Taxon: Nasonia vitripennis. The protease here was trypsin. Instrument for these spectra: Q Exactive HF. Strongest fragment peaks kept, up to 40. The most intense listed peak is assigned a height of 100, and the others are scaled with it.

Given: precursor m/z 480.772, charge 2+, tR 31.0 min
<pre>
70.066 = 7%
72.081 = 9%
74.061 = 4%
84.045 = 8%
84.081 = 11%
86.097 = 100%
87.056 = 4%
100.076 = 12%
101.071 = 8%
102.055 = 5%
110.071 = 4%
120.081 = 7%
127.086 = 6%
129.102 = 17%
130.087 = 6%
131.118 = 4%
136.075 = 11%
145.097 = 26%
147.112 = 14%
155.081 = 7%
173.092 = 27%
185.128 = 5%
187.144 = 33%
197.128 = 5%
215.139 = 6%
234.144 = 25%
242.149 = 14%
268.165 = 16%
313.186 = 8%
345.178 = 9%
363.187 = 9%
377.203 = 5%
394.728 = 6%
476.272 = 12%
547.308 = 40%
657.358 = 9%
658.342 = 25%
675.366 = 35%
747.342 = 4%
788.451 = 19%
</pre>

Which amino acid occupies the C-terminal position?
Lysine, symbol K.

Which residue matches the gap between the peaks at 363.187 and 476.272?
Measured gap 113.085 versus residue mass 113.084: a match to leucine or isoleucine (L/I).

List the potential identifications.
ATIQALESK (prob. 99%)

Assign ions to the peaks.
74.061 (imm(T)) | 84.045 (imm(E-H2O)) | 84.081 (imm(K-NH3)) | 86.097 (imm(L/I)) | 101.071 (imm(Q)) | 102.055 (imm(E)) | 129.102 (y1-H2O+) | 130.087 (y1-NH3+) | 145.097 (a2+) | 147.112 (y1+) | 155.081 (b2-H2O+) | 173.092 (b2+) | 185.128 (int AL) | 187.144 (int TI-CO) | 197.128 (int TI-H2O) | 215.139 (int TI) | 234.144 (y2+) | 242.149 (int IQ) | 268.165 (b3-H2O+) | 313.186 (int IQA) | 345.178 (y3-H2O+) | 363.187 (y3+) | 394.728 (y7++) | 476.272 (y4+) | 547.308 (y5+) | 657.358 (y6-H2O+) | 658.342 (y6-NH3+) | 675.366 (y6+) | 788.451 (y7+)

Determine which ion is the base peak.
Peak at m/z 86.097, assigned imm(L/I): the immonium ion of leucine or isoleucine.

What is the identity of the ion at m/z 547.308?
The peak at m/z 547.308 comes from y5+, that is, the last 5 residues (ALESK), charge 1+.

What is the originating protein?
Myosin heavy chain, non-muscle (A0A7M7PWB7), residues 1825 to 1833; number of other genes with the same peptide: 3.